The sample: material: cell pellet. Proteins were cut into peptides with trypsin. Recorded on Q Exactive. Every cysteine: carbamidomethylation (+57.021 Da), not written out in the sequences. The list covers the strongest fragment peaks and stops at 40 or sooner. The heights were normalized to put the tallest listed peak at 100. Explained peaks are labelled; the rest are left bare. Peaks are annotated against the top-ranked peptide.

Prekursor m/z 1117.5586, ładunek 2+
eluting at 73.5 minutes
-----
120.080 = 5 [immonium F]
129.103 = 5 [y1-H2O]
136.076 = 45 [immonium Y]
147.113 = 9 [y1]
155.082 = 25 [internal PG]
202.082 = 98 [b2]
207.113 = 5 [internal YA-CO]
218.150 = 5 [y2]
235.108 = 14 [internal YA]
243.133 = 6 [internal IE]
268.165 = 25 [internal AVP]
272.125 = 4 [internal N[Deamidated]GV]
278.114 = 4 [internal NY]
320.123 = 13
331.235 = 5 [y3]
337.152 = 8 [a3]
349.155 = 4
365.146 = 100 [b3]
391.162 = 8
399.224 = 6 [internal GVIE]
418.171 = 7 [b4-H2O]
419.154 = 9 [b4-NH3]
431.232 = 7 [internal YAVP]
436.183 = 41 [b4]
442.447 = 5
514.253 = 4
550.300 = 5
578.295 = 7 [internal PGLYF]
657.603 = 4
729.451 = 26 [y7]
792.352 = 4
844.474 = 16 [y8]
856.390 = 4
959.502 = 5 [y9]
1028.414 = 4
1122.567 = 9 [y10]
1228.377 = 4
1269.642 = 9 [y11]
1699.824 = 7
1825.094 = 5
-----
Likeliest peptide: SNYAVPGLYFYDN[Deamidated]GVIEIAK
Confidence: secure
Modified residues: deamidation on N13; Calculated monoisotopic mass: 2233.0943 Da; Bonds covered: 11 of 19; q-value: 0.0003; Protein: Glucose-1-phosphate thymidylyltransferase (rmlA, A0A0B7GPD2); Location: 169-188; Measured neutral mass: 2233.103 Da; Residues the ladder does not order: S1-N2, V5-Y9, G14-E17